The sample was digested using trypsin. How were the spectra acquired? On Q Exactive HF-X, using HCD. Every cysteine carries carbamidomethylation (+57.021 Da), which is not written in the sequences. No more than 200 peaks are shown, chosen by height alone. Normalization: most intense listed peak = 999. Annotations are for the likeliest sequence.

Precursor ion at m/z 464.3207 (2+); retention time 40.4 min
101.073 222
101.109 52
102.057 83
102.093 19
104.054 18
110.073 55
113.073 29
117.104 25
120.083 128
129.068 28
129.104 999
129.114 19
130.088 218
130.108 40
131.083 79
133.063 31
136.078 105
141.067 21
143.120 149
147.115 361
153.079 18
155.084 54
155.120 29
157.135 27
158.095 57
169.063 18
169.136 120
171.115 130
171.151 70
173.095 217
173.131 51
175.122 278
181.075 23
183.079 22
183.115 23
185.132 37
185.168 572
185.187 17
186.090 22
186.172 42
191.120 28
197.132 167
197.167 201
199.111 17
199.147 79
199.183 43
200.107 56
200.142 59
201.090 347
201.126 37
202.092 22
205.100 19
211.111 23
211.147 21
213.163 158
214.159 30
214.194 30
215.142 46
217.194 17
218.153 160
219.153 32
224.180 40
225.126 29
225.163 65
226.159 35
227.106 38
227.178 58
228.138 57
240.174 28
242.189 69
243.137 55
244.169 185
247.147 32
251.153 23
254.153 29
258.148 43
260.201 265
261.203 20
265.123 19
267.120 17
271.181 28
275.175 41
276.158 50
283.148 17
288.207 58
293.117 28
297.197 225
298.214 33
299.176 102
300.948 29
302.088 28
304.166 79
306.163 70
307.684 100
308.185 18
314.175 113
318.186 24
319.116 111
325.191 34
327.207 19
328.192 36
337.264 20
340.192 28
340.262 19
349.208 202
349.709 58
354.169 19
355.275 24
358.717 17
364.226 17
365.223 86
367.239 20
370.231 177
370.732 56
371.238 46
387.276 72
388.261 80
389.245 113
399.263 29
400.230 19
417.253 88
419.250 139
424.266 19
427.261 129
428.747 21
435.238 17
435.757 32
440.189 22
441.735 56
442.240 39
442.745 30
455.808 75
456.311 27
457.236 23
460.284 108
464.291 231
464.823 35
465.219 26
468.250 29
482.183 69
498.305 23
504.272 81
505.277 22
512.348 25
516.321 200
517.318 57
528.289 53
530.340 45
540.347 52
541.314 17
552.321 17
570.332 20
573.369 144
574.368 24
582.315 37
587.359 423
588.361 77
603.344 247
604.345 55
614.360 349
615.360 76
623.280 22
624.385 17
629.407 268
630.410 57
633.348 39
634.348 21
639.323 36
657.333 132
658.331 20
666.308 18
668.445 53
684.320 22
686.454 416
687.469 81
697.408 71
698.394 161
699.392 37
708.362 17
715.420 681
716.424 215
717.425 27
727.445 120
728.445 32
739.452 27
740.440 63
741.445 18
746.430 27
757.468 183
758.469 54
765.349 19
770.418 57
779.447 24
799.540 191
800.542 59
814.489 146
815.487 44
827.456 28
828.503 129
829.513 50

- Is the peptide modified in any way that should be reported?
  No, nothing to report.

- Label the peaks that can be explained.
  147.115 -> y1 | 260.201 -> y2 | 389.245 -> y3 | 460.284 -> y4 | 573.369 -> y5 | 686.454 -> y6 | 799.540 -> y7 | 242.189 -> b2 | 355.275 -> b3 | 668.445 -> b6 | 129.104 -> y1-18 | 130.088 -> y1-17 | 224.180 -> b2-18 | 225.163 -> b2-17 | 337.264 -> b3-18 | 101.109 -> a1 | 214.194 -> a2 | 455.808 -> p-17(2+) | 102.057 -> immonium E | 130.108 -> y1-18 isotope | 261.203 -> y2 isotope | 456.311 -> p-17(2+) isotope | 574.368 -> y5 isotope | 800.542 -> y7 isotope

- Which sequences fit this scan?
  KIILAELK (99%)
Probable co-eluting peptide: VAQIEVIR (2+, m/z 464.29): 171.115 -> b2 | 175.122 -> y1 | 288.207 -> y2 | 299.176 -> b3 | 387.276 -> y3 | 516.321 -> y4 | 629.407 -> y5 | 757.468 -> y6 | 828.503 -> y7